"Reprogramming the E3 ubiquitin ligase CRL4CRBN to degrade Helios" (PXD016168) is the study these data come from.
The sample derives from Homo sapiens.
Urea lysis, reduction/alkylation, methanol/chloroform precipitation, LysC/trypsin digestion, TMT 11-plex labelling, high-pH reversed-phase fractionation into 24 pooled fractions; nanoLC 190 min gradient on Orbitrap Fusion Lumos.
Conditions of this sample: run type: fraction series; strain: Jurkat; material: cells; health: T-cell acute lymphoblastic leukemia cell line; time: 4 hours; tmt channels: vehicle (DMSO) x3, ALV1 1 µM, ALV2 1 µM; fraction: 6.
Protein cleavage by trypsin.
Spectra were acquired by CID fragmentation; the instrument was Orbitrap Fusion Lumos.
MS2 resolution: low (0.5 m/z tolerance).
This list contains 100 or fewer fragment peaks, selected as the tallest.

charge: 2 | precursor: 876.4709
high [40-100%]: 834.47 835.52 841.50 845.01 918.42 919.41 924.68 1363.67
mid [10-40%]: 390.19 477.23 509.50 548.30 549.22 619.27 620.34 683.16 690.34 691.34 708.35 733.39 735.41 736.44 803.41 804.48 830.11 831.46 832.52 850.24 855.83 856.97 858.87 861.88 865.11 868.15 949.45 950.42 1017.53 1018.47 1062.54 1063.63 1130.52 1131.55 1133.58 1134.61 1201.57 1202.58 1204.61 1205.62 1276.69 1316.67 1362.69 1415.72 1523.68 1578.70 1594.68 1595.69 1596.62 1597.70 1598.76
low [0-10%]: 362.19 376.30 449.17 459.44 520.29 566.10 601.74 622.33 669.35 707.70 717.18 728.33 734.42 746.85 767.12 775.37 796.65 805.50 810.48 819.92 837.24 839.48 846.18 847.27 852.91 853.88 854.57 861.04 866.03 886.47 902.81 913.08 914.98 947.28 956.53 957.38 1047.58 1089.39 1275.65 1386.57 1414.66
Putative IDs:
* (tmt)-C(cam)SAAALDVLANVYR | confident
Modifications: a TMT 6/10/11-plex tag on the N-terminus and carbamidomethylation on C1; Monoisotopic mass: 1750.9239 Da; Precursor error: +1.9 ppm; Intensity explained: 28%; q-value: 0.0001; Source protein: Transportin-1 (TNPO1, Q92973); Location: 386-399; Order not fixed by the main ion series: N11-V12, Y13-R14
Annotated peaks:
b7+: 918.42
y7+: 834.47
b5+: 690.34
b4+: 619.27
b3+: 548.30
b6+: 803.41
b1+: 390.19
b8+: 1017.53
b2+: 477.23
b4+ 13C: 620.34
y9+: 1062.54
y8+: 949.45
y6+: 735.41
b9+: 1130.52
y13+: 1362.69
y11+: 1204.61
y10+: 1133.58
b3+ 13C: 549.22
b10+: 1201.57
a3+: 520.29
a2+: 449.17
a1+: 362.19
a6+: 775.37
y5+: 622.33
b12+: 1414.66
y12+: 1275.65